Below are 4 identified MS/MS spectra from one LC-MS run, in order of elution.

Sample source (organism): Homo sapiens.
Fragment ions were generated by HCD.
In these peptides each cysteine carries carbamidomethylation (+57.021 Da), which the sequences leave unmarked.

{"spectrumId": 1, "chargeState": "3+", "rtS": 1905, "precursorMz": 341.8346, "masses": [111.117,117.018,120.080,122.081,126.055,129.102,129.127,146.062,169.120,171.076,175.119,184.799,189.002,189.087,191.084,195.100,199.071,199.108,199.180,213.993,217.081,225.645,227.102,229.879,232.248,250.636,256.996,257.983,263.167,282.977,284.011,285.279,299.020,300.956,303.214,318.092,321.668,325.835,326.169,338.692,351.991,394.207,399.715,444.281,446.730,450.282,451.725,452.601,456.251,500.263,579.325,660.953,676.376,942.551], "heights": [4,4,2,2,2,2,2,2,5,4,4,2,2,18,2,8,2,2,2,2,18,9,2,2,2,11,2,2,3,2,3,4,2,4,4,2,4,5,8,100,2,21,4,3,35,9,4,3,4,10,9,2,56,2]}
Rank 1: MSEPEFKR
How sure: firm, 99%
Modifications: none
Theoretical neutral mass: 1022.4855 Da
Backbone bonds with an ion: 6 of 7
Labelled peaks: 175.119 = y1, 303.214 = y2, 450.282 = y3, 225.645 = y3^2+, 579.325 = y4, 676.376 = y5, 338.692 = y5^2+, 446.730 = y7^2+, 394.207 = y6-18^2+, 191.084 = a2, 189.087 = SE-28 internal, 199.071 = SE-18 internal, 199.108 = EP-28 internal, 217.081 = SE internal, 227.102 = EP internal, 120.080 = imm F

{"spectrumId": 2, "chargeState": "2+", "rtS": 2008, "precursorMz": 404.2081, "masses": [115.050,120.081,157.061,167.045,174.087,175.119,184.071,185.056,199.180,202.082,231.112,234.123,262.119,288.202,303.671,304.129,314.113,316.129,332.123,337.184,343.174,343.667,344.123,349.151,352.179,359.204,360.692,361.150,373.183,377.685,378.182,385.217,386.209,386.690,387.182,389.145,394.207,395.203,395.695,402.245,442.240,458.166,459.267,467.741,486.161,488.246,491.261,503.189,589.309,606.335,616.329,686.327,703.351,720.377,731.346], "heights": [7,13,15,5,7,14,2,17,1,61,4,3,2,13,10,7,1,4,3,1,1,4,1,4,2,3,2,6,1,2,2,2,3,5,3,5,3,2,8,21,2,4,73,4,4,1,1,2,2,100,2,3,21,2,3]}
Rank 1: SNFGNLR
How sure: firm, 99%
Modifications: none
Theoretical neutral mass: 806.4035 Da
Backbone bonds with an ion: 6 of 6
Labelled peaks: 175.119 = y1, 288.202 = y2, 402.245 = y3, 459.267 = y4, 606.335 = y5, 303.671 = y5^2+, 720.377 = y6, 360.692 = y6^2+, 202.082 = b2, 349.151 = b3, 385.217 = y3-17, 442.240 = y4-17, 589.309 = y5-17, 703.351 = y6-17, 352.179 = y6-17^2+, 184.071 = b2-18, 185.056 = b2-17, 332.123 = b3-17, 389.145 = b4-17, 503.189 = b5-17, 174.087 = a2, 395.203 = prec-18^2+, 395.695 = prec-17^2+, 234.123 = NF-28 internal, 262.119 = NF internal, 120.081 = imm F

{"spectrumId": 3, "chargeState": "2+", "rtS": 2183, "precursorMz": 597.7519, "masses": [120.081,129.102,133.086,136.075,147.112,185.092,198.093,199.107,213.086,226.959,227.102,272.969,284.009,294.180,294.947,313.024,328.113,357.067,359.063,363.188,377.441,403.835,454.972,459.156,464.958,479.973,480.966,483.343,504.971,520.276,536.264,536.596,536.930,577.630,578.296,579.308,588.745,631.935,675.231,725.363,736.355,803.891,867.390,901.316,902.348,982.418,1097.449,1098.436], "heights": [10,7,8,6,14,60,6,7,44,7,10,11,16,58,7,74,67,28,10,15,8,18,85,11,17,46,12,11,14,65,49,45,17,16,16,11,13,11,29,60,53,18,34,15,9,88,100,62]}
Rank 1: PDDMSEPEFK
How sure: firm, 99%
Modifications: none
Theoretical neutral mass: 1193.4911 Da
Backbone bonds with an ion: 7 of 9
Labelled peaks: 147.112 = y1, 294.180 = y2, 520.276 = y4, 736.355 = y6, 867.390 = y7, 982.418 = y8, 1097.449 = y9, 213.086 = b2, 328.113 = b3, 459.156 = b4, 675.231 = b6, 901.316 = b8, 129.102 = y1-18, 185.092 = a2, 588.745 = prec-18^2+, 199.107 = EP-28 internal, 227.102 = EP internal, 120.081 = imm F

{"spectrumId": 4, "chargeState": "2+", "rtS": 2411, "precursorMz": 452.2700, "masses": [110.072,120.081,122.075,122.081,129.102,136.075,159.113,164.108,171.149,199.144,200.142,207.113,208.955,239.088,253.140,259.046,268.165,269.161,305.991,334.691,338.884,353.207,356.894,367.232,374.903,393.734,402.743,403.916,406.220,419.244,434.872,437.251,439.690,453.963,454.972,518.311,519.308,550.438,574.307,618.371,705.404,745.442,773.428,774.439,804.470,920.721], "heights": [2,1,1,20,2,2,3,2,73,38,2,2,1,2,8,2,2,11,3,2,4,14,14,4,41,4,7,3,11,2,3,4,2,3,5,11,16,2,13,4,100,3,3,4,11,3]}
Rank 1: VVSVLHHL
How sure: good, 90%
Modifications: none
Theoretical neutral mass: 902.5338 Da
Backbone bonds with an ion: 6 of 7
Labelled peaks: 269.161 = y2, 406.220 = y3, 519.308 = y4, 618.371 = y5, 705.404 = y6, 353.207 = y6^2+, 804.470 = y7, 402.743 = y7^2+, 199.144 = b2, 393.734 = y7-18^2+, 268.165 = b3-18, 367.232 = b4-18, 171.149 = a2, 437.251 = SVLH internal, 110.072 = imm H